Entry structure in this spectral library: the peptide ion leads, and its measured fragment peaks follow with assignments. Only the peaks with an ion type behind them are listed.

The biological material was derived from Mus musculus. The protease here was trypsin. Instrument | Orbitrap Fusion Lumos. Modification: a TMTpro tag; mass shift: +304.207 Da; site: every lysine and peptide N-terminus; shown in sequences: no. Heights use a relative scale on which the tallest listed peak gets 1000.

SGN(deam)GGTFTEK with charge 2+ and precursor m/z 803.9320
120.08 [37] <F immonium>
305.21 [574] <whole tag>
364.25 [146] <a1+>
392.25 [377] <b1+>
449.27 [122] <b2+>
451.32 [846] <y1+>
564.29 [1000] <b3+>
580.36 [293] <y2+>
621.32 [221] <b4+>
678.34 [266] <b5+>
681.41 [522] <y3+>
751.39 [160] <a6+>
761.38 [120] <b6-H2O+>
779.38 [397] <b6+>
828.48 [261] <y4+>
908.44 [101] <b7-H2O+>
926.45 [407] <b7+>
929.53 [105] <y5+>
986.55 [108] <y6+>
1009.49 [86] <b8-H2O+>
1025.56 [54] <y7-H2O+>
1027.50 [218] <b8+>
1043.57 [621] <y7+>
1128.55 [84] <a9+>
1138.53 [109] <b9-H2O+>
1156.54 [315] <b9+>
1158.60 [42] <y8+>
1215.62 [189] <y9+>
Confidence: near certain